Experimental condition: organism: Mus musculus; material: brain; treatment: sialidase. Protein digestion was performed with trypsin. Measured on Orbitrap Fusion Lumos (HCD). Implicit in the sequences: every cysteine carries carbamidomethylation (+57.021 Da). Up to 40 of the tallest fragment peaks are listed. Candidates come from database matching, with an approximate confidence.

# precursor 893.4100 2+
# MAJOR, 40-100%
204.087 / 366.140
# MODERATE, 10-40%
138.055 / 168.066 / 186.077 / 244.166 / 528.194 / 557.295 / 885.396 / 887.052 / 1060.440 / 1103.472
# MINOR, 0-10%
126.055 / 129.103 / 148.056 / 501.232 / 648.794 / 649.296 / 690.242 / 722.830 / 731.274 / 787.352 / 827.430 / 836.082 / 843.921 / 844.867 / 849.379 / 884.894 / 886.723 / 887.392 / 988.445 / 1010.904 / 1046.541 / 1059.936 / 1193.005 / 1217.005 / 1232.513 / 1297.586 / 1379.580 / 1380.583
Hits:
  TPGDFNYAYQKPENAA: 0.60
Neutral mass: 1784.805 Da
What each peak is: 885.396 is p-NH3^2 13C, 884.894 is p-NH3^2, 501.232 is y5